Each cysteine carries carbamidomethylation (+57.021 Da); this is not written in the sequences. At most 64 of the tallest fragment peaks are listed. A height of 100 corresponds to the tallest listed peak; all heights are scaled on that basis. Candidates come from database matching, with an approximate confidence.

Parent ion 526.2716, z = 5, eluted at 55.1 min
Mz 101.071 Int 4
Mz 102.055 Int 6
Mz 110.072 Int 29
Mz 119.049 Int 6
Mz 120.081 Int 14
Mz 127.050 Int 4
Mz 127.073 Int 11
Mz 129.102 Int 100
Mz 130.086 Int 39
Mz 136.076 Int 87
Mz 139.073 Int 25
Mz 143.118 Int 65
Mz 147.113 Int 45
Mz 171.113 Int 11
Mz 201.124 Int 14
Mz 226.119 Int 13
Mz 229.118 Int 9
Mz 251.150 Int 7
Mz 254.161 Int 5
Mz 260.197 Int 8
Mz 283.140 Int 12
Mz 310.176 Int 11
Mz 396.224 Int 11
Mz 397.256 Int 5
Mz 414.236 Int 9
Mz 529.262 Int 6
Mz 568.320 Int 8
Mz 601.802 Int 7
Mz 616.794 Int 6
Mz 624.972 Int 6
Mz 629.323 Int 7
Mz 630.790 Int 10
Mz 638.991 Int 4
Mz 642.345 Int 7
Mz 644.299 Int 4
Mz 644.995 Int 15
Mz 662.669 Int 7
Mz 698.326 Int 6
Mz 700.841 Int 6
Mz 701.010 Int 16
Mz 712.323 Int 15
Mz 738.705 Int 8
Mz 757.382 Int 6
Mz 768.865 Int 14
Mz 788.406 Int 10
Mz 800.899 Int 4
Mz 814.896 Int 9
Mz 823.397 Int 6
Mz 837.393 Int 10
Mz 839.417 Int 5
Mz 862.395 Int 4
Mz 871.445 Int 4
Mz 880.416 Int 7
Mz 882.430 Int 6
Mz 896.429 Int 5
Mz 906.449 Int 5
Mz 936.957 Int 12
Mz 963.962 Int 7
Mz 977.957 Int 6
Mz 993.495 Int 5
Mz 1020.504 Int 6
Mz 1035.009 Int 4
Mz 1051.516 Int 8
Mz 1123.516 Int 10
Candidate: IGDKLDIICPRAEAGRPYEYYK
Estimated confidence: 90%
Lower-ranked matches: none
Modified residues: only the fixed ones
Formula: C118H183N31O35S
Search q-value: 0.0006
Protein: Ephrin-B1 (Efnb1, P52795)
Position in protein: 56-77
Taxon: Mus musculus
Measured neutral mass: 2626.322 Da
Peak labels:
129.102  y1-H2O
136.076  imm Y
143.118  a2
147.113  y1
130.086  y1-NH3
701.010  y17 3+
201.124  internal LD-CO
936.957  y15 2+
396.224  b4-H2O
171.113  b2
310.176  y2
414.236  b4
229.118  internal LD
738.705  y18 3+
662.669  y16 3+
642.345  b6
880.416  y14 2+
529.262  y8-H2O 2+
102.055  imm E
624.972  y15 3+
254.161  internal PR
993.495  y16 2+
862.395  y6

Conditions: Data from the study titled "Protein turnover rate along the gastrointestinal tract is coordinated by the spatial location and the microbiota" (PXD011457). The sample was obtained from Mus musculus. The study measures protein turnover and expression of intestinal epithelial cell proteins in mice by in vivo stable isotope labelling over time. Five intestinal segments are compared, and germ-free mice are compared with conventionally raised mice. Protease used: trypsin. Fragmentation method: HCD.